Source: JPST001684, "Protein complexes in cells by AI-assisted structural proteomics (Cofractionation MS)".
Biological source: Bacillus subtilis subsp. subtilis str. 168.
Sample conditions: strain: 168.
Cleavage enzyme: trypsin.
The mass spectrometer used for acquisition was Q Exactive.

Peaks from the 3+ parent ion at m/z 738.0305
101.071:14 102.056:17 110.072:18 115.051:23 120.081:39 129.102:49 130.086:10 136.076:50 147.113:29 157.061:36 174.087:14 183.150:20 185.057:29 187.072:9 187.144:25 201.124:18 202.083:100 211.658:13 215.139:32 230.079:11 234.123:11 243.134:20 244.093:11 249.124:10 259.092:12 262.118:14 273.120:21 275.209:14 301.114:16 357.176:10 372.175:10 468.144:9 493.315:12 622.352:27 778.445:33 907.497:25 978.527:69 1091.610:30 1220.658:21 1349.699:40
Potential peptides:
1. SNADNFTIEEIAEGVEFAKK - 0.99
Error: +0.1 ppm
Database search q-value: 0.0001
Source protein: tRNA hydroxylation protein P1 (trhP1, O32034)
Measured neutral mass: 2211.070 Da
Order not fixed by the main ion series: S1-N2, D4-I8, G14-V15, F17-A18
Peak annotations:
101.071 14 ?
102.056 17 immonium E
110.072 18 ?
115.051 23 ?
120.081 39 immonium F
129.102 49 y1-H2O
130.086 10 y1-NH3
136.076 50 ?
147.113 29 y1
157.061 36 ?
174.087 14 a2
183.150 20 ?
185.057 29 b2-NH3
187.072 9 internal AD
187.144 25 internal TI-CO
201.124 18 ?
202.083 100 b2
211.658 13 ?
215.139 32 internal TI
230.079 11 internal DN
234.123 11 internal NF-CO
243.134 20 internal IE
244.093 11 ?
249.124 10 internal FT
259.092 12 internal EE
262.118 14 internal NF
273.120 21 b3
275.209 14 y2
301.114 16 internal NAD
357.176 10 internal AEGV
372.175 10 internal IEE
468.144 9 ?
493.315 12 y4
622.352 27 y5
778.445 33 y7
907.497 25 y8
978.527 69 y9
1091.610 30 y10
1220.658 21 y11
1349.699 40 y12